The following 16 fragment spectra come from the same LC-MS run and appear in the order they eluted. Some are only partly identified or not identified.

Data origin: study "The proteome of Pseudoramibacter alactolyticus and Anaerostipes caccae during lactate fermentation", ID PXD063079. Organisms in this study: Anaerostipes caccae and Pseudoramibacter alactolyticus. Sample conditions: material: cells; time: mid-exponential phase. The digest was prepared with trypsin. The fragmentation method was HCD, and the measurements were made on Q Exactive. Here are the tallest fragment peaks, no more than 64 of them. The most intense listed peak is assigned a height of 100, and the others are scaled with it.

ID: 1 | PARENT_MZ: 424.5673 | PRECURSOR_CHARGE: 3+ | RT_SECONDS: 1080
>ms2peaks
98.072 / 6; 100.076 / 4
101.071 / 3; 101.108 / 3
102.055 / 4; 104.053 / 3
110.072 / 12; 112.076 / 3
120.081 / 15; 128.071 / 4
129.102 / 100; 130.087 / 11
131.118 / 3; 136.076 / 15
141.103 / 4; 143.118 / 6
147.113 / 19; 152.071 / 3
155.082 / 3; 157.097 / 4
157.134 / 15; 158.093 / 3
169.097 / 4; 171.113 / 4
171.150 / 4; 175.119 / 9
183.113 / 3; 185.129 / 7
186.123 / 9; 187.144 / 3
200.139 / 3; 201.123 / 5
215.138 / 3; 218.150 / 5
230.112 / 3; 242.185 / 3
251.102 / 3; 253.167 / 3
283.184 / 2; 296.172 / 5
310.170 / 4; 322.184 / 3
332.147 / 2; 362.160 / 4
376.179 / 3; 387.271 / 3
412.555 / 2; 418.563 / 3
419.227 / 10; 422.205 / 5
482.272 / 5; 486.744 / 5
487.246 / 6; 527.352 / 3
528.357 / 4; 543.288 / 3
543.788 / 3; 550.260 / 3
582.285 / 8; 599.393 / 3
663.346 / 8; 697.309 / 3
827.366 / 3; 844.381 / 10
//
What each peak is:
147.113  y1
218.150  y2
419.227  y4
582.285  y5
697.309  y6
844.381  y7
486.744  y8++
543.288  y9++
186.123  b2
129.102  y1-H2O
130.087  y1-NH3
200.139  y2-H2O
201.123  y2-NH3
827.366  y7-NH3
169.097  b2-NH3
141.103  b3-H2O++
418.563  prec-NH3+++
101.108  immonium K
120.081  immonium F
136.076  immonium Y
487.246  y8++ 13C
543.788  y9++ 13C
First choice: GKIKFDYSNAK as its M+1 isotope [near certain, 99%]

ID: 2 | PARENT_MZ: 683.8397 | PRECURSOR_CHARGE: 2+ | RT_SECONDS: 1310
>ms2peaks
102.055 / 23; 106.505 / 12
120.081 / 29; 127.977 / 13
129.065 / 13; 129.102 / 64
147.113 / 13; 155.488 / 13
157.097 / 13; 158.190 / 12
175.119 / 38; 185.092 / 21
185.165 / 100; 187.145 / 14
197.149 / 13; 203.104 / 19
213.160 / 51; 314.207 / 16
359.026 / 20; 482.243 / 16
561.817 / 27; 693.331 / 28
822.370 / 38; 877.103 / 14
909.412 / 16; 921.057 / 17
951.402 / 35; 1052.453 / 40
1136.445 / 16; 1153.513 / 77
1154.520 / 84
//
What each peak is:
175.119  y1
693.331  y5
822.370  y6
951.402  y7
1052.453  y8
1153.513  y9
213.160  b2
314.207  b3
185.165  a2
185.092  int TT-H2O
203.104  int TT
102.055  immonium E
120.081  immonium F
1154.520  y9 13C
First choice: VLTTEEEQFNR as its M+1 isotope [near certain, 99%]

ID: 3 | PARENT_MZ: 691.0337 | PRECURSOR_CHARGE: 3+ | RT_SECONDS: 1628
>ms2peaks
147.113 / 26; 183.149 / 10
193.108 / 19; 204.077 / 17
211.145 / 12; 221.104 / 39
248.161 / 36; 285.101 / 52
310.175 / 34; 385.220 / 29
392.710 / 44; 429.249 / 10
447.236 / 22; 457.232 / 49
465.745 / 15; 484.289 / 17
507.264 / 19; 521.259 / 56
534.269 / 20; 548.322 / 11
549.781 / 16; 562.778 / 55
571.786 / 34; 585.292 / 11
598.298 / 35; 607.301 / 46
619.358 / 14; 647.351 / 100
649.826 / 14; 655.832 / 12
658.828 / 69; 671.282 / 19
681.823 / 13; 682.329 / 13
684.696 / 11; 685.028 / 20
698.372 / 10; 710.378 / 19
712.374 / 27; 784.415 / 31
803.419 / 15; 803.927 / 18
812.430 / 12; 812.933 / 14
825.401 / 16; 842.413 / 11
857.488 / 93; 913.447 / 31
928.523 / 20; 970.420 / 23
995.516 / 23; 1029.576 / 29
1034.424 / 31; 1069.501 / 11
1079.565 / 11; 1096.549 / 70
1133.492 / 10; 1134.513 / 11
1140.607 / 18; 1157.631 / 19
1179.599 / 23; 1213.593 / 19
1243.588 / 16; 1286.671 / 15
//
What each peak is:
147.113  y1
310.175  y2
447.236  y3
534.269  y4
857.488  y7
429.249  y7++
928.523  y8
1029.576  y9
1157.631  y10
1286.671  y11
385.220  b3
484.289  b4
647.351  b5
784.415  b6
392.710  b6++
913.447  b7
457.232  b7++
521.259  b8++
571.786  b9++
1213.593  b10
607.301  b10++
655.832  b11++
712.374  b12++
812.430  b14++
1140.607  y10-NH3
562.778  b9-H2O++
598.298  b10-H2O++
803.419  b14-H2O++
803.927  b14-NH3++
619.358  a5
684.696  prec-H2O+++
685.028  prec-NH3+++
183.149  int PL-CO
211.145  int PL
548.322  int PLISH
812.933  b14++ 13C
First choice: RLDVYHEQTAPLISHYK as its M+1 isotope [near certain, 99%]

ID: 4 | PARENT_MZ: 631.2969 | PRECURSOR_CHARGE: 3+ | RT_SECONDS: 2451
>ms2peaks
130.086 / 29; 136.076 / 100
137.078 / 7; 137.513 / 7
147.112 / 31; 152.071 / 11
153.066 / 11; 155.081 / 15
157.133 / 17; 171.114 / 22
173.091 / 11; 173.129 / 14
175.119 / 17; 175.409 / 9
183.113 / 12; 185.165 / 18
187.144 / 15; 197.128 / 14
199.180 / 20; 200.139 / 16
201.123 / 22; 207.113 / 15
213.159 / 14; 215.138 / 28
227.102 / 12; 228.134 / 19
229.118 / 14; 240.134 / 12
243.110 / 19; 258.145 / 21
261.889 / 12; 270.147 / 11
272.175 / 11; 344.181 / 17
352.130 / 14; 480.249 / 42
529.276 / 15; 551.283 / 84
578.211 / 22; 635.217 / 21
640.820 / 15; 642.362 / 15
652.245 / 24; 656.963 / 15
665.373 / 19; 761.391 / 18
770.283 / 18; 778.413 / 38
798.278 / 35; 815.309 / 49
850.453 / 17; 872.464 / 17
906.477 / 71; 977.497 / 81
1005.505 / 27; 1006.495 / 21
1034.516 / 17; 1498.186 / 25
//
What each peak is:
147.112  y1
480.249  y4
551.283  y5
778.413  y7
906.477  y9
977.497  y10
352.130  b3
652.245  b6
815.309  b7
130.086  y1-NH3
258.145  y2-H2O
761.391  y7-NH3
635.217  b6-NH3
798.278  b7-NH3
171.114  int VA
200.139  int NI-CO
228.134  int NI
243.110  int GAN
136.076  immonium Y
137.078  immonium Y 13C
First choice: YGMEGNYVAGANIAGFEK as its M+1 isotope [near certain, 99%]

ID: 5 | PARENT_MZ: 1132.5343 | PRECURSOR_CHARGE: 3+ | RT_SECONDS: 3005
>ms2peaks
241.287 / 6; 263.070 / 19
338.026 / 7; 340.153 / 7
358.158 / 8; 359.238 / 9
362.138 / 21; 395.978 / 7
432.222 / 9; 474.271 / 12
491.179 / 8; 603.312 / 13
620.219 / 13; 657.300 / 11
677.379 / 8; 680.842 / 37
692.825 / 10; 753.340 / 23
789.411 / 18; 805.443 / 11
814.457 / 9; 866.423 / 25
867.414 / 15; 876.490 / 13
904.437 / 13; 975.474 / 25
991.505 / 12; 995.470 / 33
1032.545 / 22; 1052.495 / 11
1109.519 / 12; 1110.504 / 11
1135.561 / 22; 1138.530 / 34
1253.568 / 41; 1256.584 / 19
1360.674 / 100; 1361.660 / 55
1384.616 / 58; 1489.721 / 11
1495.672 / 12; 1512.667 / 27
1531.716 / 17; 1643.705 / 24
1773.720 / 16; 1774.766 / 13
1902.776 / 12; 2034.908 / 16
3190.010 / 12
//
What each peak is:
677.379  y7
805.443  y9
876.490  y10
991.505  y11
1135.561  y13
1360.674  y16
680.842  y16++
1489.721  y17
753.340  b6
866.423  b7
995.470  b8
1052.495  b9
1109.519  b10
1256.584  b11
657.300  b12++
1384.616  b13
692.825  b13++
1531.716  b14
2034.908  b18
First choice: HVC[Carbamidomethyl]DQIIEGGFGAFC[Carbamidomethyl]LTEPGAGSDAGAGTTTAVK as its M+1 isotope [very likely, 90%]

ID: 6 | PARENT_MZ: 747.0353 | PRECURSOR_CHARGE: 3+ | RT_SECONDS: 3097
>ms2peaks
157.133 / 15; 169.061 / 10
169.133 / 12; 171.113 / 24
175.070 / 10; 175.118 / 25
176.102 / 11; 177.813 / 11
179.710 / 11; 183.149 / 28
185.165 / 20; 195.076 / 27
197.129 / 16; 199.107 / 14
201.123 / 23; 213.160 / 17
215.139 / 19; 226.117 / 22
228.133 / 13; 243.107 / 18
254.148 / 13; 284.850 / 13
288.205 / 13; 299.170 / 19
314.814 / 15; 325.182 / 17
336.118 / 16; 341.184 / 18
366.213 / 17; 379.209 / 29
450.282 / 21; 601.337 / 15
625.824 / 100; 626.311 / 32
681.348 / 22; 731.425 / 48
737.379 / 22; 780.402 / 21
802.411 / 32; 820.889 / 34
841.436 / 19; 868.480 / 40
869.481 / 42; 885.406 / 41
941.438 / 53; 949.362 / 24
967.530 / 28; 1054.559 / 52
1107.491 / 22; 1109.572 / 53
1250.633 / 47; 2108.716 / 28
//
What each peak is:
175.118  y1
288.205  y2
731.425  y6
366.213  y6++
868.480  y7
967.530  y8
1054.559  y9
941.438  y15++
171.113  b2
299.170  b3
243.107  int GQG
869.481  y7 13C
First choice: IGQGIEFDYC[Carbamidomethyl]SVHSVWALR as its M+2 isotope [near certain, 99%]

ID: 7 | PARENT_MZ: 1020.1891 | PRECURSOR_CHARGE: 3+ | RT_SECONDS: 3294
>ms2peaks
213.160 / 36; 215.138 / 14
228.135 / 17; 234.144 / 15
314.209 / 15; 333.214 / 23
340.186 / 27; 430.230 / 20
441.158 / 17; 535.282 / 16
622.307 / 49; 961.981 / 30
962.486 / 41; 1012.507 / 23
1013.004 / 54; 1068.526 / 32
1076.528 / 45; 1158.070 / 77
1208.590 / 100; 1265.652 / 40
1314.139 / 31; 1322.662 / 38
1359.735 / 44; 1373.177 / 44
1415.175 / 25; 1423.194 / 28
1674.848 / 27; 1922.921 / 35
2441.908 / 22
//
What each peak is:
234.144  y2
333.214  y3
535.282  y5
622.307  y6
961.981  y16++
1012.507  y17++
1076.528  y18++
1158.070  y19++
1208.590  y20++
1423.194  y24++
213.160  b2
314.209  b3
430.230  y4-H2O
215.138  int IT
228.135  int NL
340.186  int PEL
962.486  y16++ 13C
1013.004  y17++ 13C
First choice: VITTNLTYQTPELLERDWYVSSDVSK as its M+1 isotope [likely, 80%]; or VITTN[Deamidated]LTYQTPELLERDWYVSSDVSK [long shot, 10%]
The extra dalton could be deamidation or an isotope peak.

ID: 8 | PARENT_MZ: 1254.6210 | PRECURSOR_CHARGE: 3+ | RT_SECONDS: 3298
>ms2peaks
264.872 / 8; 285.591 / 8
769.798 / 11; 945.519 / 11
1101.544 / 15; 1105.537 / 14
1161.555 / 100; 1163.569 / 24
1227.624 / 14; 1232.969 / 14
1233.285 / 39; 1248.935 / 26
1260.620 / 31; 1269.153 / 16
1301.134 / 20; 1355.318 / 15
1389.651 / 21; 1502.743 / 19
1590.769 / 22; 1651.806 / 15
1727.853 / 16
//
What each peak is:
1161.555  y11
1260.620  y12
1389.651  y13
1502.743  y14
First choice: SGEWPKEIYDKAIEM[Oxidation]QLHSLEVPEEYGGPGLSR as its M+1 isotope [long shot, 30%]; or SGEWPKEIYDKAIEM[Oxidation]Q[Deamidated]LHSLEVPEEYGGPGLSR [long shot, 15%]; or SGEW[Oxidation]PKEIYDKAIEMQLHSLEVPEEYGGPGLSR as its M+1 isotope [long shot, 10%]

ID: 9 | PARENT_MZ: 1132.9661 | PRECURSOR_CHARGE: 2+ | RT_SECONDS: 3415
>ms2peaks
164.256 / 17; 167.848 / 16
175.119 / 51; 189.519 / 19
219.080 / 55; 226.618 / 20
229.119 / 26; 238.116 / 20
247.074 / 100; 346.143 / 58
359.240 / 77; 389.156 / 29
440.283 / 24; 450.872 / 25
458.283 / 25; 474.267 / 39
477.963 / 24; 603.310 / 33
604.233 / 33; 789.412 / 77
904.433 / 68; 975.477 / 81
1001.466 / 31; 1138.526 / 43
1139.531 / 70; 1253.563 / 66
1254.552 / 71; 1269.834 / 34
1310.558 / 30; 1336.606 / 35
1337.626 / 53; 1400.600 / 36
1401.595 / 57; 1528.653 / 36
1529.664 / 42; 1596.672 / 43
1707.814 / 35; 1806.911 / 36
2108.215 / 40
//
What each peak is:
175.119  y1
359.240  y3
474.267  y4
603.310  y5
789.412  y7
904.433  y8
975.477  y9
1253.563  y11
1400.600  y12
1528.653  y13
247.074  b2
346.143  b3
604.233  b5
1336.606  y12-CH4SO
219.080  a2
229.119  int VE
1401.595  y12 13C
1529.664  y13 13C
First choice: DMVEEMQM[Oxidation]DYADSVEDAIR as its M+2 isotope [near certain, 98%]

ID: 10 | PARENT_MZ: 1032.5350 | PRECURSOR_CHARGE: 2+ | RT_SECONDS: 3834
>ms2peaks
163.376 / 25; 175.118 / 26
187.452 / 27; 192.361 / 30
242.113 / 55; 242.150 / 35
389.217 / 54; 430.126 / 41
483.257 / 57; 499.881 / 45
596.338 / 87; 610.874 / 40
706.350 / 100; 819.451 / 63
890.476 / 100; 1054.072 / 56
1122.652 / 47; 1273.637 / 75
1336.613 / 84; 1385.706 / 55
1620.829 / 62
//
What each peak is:
389.217  y3
706.350  y6
819.451  y7
890.476  y8
1336.613  y12
1385.706  y13-CH4SO
242.113  b3-H2O
483.257  b6-H2O
596.338  b7-H2O
242.150  int IAG
First choice: ASTIAGLIADEMALGM[Oxidation]INQK as its M+1 isotope [very likely, 90%]

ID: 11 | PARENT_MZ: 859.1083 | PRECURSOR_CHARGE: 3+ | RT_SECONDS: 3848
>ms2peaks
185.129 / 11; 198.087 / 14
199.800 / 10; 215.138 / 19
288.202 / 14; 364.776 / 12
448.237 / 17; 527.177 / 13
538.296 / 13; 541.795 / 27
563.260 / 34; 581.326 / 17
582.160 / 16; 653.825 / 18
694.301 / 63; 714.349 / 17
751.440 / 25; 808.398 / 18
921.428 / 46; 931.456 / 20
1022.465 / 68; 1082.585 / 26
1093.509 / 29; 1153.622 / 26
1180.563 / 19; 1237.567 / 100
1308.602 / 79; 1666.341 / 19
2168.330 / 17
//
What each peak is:
288.202  y2
448.237  y3
563.260  y4
694.301  y5
921.428  y7
1093.509  y9
1237.567  y11
1308.602  y12
1082.585  b12
1153.622  b13
751.440  b8-NH3
185.129  int LA
215.138  int TL
First choice: VVGNLATLAEGGAIAGSATNLMDC[Carbamidomethyl]LR as its M+1 isotope [very likely, 90%]

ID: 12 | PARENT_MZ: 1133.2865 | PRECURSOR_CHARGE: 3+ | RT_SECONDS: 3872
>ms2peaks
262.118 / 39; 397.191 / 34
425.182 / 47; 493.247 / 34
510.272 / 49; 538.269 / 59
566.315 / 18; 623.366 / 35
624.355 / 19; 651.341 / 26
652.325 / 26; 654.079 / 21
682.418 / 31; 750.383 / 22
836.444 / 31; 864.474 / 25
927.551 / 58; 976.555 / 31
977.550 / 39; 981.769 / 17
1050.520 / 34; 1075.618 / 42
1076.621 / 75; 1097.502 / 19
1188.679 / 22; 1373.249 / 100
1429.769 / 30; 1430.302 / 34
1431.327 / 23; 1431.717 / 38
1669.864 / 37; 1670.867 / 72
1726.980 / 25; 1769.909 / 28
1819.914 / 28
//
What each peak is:
927.551  y9
1669.864  y16
262.118  b3
425.182  b4
538.269  b5
510.272  a5
1670.867  y16 13C
First choice: GGFYILPSSIHEVLLVPEKEGSDPAALSELVK as its M+3 isotope [toss-up, 60%]

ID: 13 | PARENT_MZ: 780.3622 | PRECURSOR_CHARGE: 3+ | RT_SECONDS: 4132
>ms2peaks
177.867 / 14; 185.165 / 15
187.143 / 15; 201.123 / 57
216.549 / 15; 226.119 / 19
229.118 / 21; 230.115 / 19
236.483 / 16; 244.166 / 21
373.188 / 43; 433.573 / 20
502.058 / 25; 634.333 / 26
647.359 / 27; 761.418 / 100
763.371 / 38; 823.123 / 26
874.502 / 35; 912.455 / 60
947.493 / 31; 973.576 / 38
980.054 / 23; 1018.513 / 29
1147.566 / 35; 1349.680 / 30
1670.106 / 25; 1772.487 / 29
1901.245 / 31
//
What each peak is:
634.333  y5
763.371  y6
947.493  y8
1018.513  y9
1147.566  y10
229.118  b2
373.188  y6-H2O++
201.123  a2
First choice: DIC[Carbamidomethyl]TDC[Carbamidomethyl]DLVVEAAIENMEIK as its M+1 isotope [very likely, 90%]

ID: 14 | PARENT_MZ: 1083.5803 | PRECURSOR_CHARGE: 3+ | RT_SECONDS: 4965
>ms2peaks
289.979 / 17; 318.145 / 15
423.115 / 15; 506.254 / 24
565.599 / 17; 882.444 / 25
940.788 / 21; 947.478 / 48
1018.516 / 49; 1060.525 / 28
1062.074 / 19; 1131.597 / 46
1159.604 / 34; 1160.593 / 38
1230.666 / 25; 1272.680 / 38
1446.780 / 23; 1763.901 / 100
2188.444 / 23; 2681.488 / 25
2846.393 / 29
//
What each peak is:
506.254  y4
947.478  y8
1018.516  y9
1131.597  y10
1230.666  y11
882.444  y16++
1060.525  b10
1159.604  b11
1272.680  b12
318.145  int PGY
First choice: LIGQGITFDDVLLVPGYSEVIANEVVTETR as its M+1 isotope [very likely, 90%]

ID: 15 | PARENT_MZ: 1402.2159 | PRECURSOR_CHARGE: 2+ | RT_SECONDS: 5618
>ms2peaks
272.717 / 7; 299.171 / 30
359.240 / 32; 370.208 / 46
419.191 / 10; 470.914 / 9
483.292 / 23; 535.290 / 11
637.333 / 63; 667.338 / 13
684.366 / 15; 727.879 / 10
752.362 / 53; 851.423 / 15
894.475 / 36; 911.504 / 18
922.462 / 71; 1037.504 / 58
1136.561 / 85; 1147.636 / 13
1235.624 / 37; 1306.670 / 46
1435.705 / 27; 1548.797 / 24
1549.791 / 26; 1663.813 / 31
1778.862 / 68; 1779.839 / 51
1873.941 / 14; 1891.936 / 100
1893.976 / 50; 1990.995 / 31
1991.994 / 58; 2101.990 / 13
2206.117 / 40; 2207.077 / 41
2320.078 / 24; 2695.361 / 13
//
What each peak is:
359.240  y3
637.333  y5
752.362  y6
851.423  y7
922.462  y8
1037.504  y9
1136.561  y10
1235.624  y11
1306.670  y12
1435.705  y13
1548.797  y14
1663.813  y15
1778.862  y16
1891.936  y17
1990.995  y18
2206.117  y20
299.171  b3
370.208  b4
483.292  b5
684.366  b7
911.504  b9
1873.941  y17-H2O
2101.990  y19-NH3
667.338  b7-NH3
894.475  b9-NH3
1549.791  b15-H2O
1991.994  y18 13C
First choice: ALNALNSQVLDDLEAVVDAVDYDAIR as its M+1 isotope [near certain, 99%]

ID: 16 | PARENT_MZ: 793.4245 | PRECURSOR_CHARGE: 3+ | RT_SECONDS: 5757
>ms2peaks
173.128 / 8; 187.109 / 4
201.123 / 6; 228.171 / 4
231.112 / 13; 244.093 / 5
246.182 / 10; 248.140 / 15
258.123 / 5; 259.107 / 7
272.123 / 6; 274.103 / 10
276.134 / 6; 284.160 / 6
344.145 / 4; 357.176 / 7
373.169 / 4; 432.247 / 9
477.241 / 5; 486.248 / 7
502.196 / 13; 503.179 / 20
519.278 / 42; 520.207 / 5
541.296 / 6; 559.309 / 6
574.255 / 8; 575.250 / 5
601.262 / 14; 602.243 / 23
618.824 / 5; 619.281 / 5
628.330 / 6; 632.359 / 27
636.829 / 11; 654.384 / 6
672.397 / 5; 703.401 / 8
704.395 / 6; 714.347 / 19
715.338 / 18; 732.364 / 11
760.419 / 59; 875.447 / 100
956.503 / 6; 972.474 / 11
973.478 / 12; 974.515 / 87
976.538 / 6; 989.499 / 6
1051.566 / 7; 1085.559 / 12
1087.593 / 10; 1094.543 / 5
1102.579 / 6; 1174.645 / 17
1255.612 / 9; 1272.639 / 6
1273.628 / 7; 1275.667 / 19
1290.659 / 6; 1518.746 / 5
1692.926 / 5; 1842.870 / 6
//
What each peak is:
246.182  y2
432.247  y4
519.278  y5
632.359  y6
703.401  y7
760.419  y8
875.447  y9
974.515  y10
1087.593  y11
1174.645  y12
1275.667  y13
1051.566  y20++
276.134  b2
520.207  b4
619.281  b5
732.364  b6
989.499  b8
1102.579  b9
1290.659  b11
228.171  y2-H2O
956.503  y10-H2O
258.123  b2-H2O
259.107  b2-NH3
502.196  b4-H2O
503.179  b4-NH3
601.262  b5-H2O
602.243  b5-NH3
714.347  b6-H2O
715.338  b6-NH3
972.474  b8-NH3
486.248  b8-H2O++
1085.559  b9-NH3
1272.639  b11-H2O
1273.628  b11-NH3
636.829  b11-H2O++
248.140  a2
173.128  int SI-CO
201.123  int SI
244.093  int DGA
272.123  int VDG
274.103  int SGE
344.145  int EDV
357.176  int DGAI
373.169  int SGEV
973.478  b8-NH3 13C
First choice: QFEDVIKEITSIVDGAISGEVK as its M+1 isotope [near certain, 99%]